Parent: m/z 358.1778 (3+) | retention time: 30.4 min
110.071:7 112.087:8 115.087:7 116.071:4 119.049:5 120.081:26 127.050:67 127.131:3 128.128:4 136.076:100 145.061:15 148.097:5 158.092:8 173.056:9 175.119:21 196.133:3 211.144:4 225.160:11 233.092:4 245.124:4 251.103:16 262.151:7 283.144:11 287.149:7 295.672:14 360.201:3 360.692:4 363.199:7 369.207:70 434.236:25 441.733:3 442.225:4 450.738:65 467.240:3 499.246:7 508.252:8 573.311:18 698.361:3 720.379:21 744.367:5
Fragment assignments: imm(R-NH3) at 112.087, imm(F) at 120.081, imm(Y) at 136.076, a2+ at 145.061, y1-NH3+ at 158.092, b2+ at 173.056, y1+ at 175.119, y2-NH3+ at 245.124, y2+ at 262.151, y5++ at 295.672, y6-H2O++ at 360.201, y6-NH3++ at 360.692, y3+ at 363.199, y6++ at 369.207, y4+ at 434.236, y7-H2O++ at 441.733, y7-NH3++ at 442.225, y7++ at 450.738, int YFR at 467.240, y8-H2O++ at 499.246, y8++ at 508.252, y5-NH3+ at 573.311, y6-NH3+ at 720.379
Proposed peptide: GDYFRATSR [very strong]
Mods: none; Chemical formula: C46H69N15O15; Calculated monoisotopic mass: 1071.5098 Da; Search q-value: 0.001

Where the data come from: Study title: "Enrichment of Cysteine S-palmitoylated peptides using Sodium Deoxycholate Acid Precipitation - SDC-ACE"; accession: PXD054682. The study's record names Acyrthosiphon pisum and Mus musculus. Sample details: material: tissue membrane protein fraction (pooled TMT mix of six tissues); tmt channels: kidney, heart, brain, liver, brown adipose tissue, white adipose tissue (2 replicates each), tissue mixture; extract: SDC-ACE enriched de-palmitoylated peptides; method: TMTpro labelling, high pH RP fractionation, Orbitrap Exploris 480, HCD; fraction: high pH fraction 03. The protease here was trypsin. These are HCD spectra.